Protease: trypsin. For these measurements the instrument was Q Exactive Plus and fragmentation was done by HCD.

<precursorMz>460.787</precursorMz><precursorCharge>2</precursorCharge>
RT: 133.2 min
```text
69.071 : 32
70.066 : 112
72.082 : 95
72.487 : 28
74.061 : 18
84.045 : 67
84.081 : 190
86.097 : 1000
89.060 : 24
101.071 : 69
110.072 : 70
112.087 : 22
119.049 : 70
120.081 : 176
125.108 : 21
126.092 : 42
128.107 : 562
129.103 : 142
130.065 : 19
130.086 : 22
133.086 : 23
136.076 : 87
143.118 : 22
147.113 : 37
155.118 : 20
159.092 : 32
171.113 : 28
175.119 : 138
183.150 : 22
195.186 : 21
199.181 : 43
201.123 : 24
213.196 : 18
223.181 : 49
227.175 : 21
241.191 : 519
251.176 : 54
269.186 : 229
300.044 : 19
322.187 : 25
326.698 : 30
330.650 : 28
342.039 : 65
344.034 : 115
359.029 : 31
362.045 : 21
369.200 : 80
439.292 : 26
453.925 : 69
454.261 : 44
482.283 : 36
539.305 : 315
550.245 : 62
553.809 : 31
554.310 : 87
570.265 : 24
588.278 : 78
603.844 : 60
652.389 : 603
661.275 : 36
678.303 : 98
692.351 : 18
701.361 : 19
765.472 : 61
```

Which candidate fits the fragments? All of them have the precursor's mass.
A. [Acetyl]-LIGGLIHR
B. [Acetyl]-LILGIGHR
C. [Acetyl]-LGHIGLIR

Answer B: [Acetyl]-LILGIGHR.

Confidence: high, 85%
What each peak is: imm(L/I) (86.097) | y6+ (652.389) | a1+ (128.107) | a2+ (241.191) | y5+ (539.305) | b2+ (269.186) | y1+ (175.119) | y3+ (369.200) | imm(H) (110.072) | y7+ (765.472) | b2-H2O+ (251.176) | IL-CO internal (199.181) | y4+ (482.283) | y6++ (326.698) | LG internal (171.113) | b4+ (439.292) | LG-CO internal (143.118) | imm(R-NH3) (112.087) | IL internal (227.175)